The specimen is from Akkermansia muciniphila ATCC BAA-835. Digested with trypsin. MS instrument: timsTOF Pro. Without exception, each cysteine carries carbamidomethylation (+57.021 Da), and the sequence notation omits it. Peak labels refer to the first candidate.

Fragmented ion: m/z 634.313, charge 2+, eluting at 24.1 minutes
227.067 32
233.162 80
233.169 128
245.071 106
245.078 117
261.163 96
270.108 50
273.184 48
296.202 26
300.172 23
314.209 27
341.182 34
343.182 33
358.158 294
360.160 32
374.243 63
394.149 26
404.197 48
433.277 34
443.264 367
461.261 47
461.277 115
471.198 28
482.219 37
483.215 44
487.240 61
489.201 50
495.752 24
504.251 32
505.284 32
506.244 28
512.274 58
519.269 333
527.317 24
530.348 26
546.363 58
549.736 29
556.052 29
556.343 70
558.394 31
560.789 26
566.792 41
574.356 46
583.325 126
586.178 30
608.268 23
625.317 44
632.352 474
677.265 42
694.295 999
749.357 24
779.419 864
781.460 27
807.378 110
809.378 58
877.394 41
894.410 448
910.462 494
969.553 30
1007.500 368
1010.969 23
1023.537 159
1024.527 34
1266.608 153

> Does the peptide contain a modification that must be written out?
No, nothing to report.

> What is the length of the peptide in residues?
10 residues in total.

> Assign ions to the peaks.
y6 779.419
y7 910.462
y5 632.352
y4 519.269
b3 358.158
y8 1023.537
b2 245.078
y8 2+ 512.274
b4 489.201
precursor-H2O 2+ 625.317
b2-H2O 227.067
LMFL internal 505.284
b4-H2O 471.198
MFLN internal 506.244
b6 749.357

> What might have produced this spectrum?
1. DELMFLNMVR (0.99)

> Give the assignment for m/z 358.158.
The peak at m/z 358.158 is b3: the first 3 residues (DEL), charge 1+.

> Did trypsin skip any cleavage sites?
No, none.

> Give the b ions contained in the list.
b2, b3, b4 and b6.